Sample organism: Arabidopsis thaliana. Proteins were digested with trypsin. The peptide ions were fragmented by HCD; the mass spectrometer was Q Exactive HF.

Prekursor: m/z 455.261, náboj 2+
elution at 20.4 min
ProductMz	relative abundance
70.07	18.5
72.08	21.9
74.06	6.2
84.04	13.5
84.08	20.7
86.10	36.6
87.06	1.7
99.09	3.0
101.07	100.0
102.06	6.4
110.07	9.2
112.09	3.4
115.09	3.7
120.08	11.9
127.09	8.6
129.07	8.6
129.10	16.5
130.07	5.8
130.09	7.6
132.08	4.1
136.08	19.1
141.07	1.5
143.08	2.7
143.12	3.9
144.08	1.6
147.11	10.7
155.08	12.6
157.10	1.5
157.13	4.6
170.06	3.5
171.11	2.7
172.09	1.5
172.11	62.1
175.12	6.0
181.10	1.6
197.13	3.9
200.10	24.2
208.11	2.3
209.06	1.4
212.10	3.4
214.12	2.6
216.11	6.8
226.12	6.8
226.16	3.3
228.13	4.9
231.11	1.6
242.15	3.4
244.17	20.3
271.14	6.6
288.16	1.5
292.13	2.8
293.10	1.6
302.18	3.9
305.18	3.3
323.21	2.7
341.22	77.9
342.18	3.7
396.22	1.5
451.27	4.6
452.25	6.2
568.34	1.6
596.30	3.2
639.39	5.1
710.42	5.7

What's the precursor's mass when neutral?
908.507 Da = 2 × (m/z − 1.00728).

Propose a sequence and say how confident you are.
[+57.0215]-AAAAVQPPK
Probability: 0.90

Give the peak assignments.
{"y1": 147.11, "y2": 244.17, "y3": 341.22, "y5": 568.34, "y6": 639.39, "y7": 710.42, "b1": 129.07, "b2": 200.10, "b3": 271.14, "b4": 342.18, "y1-H2O": 129.10, "y1-NH3": 130.09, "y2-H2O": 226.16, "y3-H2O": 323.21, "y4-H2O": 451.27, "y4-NH3": 452.25, "a1": 101.07, "a2": 172.11, "internal AA-CO": 115.09, "internal AA": 143.08, "internal AV-CO": 143.12, "internal AV": 171.11, "internal AAA": 214.12, "internal QP": 226.12, "internal VQ": 228.13, "internal AAV": 242.15, "internal AVQP": 396.22, "immonium P": 70.07, "immonium V": 72.08, "immonium Q-NH3": 84.04, "immonium K-NH3": 84.08}

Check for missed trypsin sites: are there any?
No site was missed.

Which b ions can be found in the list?
b1, b2, b3 and b4.

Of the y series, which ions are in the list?
y1, y2, y3, y5, y6 and y7.